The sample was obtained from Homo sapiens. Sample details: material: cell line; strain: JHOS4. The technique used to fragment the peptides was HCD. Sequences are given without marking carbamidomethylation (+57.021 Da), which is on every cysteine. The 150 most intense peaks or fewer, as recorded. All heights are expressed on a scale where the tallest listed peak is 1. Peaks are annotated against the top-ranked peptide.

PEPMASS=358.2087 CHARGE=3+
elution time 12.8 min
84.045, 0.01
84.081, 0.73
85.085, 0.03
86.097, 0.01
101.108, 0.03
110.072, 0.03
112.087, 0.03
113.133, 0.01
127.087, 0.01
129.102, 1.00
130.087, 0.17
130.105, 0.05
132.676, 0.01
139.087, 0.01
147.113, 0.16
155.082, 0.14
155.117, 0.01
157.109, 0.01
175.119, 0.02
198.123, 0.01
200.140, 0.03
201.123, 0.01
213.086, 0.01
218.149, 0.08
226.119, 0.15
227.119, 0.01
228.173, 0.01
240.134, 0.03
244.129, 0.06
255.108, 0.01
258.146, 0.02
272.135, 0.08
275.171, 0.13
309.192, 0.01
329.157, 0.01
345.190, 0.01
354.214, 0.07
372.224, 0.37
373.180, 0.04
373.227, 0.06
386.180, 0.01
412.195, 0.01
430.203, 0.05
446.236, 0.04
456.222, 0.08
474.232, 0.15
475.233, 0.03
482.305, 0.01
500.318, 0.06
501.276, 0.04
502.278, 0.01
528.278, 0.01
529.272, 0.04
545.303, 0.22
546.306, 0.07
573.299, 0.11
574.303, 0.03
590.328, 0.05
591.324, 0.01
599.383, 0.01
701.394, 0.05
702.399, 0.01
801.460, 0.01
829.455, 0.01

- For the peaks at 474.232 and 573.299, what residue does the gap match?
  Gap 99.067: valine (V), residue mass 99.068.

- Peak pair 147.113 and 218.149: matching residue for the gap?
  The gap is 71.036, which matches alanine (A), residue mass 71.037.

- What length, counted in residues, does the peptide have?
  It has 10 residues.

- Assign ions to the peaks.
  147.113: y1 +K, 218.149: y2 +A, 275.171: y3 +G, 372.224: y4 +P, 500.318: y5 +K, 599.383: y6 +V, 272.135: b2 +RD, 373.180: b3 +T, 474.232: b4 +T, 573.299: b5 +V, 701.394: b6 +K, 129.102: y1-H2O, 130.087: y1-NH3, 200.140: y2-H2O, 201.123: y2-NH3, 258.146: y3-NH3, 354.214: y4-H2O, 255.108: b2-NH3, 456.222: b4-H2O, 345.190: a3, 446.236: a4, 545.303: a5, 226.119: int(PGA), 84.081: K-NH3 immonium, 101.108: K immonium, 112.087: R-NH3 immonium, 85.085: K-NH3 immonium+i, 130.105: y1-H2O+i, 373.227: y4+i, 475.233: b4+i, 546.306: a5+i, 574.303: b5+i, 702.399: b6+i

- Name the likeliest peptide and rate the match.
  - RDTTVKPGAK: 0.99